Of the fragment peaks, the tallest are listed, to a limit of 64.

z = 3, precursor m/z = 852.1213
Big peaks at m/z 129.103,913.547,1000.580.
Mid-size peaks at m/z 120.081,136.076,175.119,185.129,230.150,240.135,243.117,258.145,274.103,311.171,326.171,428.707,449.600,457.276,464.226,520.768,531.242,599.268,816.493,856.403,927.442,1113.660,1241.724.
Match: [+57.0215]-VTASDPLDALGSEGALSPGGLTSLLR 0.35
Observed mass: 2553.342 Da
Marked peaks: 175.119 = y1 | 816.493 = y8 | 913.547 = y9 | 457.276 = y9^2+ | 1000.580 = y10 | 1113.660 = y11 | 1241.724 = y13 | 258.145 = b2 | 531.242 = b5 | 856.403 = b8 | 927.442 = b9 | 240.135 = b2-H2O | 311.171 = b3-H2O | 129.103 = a1 | 230.150 = a2 | 185.129 = internal AL | 274.103 = internal ASD | 326.171 = internal DPL

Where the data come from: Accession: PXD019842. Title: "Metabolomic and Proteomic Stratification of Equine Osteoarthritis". The origin of the sample is Equus caballus. The sample: material: synovial fluid; extract: ProteoMiner depleted. Peptides were produced with trypsin as the protease. MS/MS acquired on Q Exactive.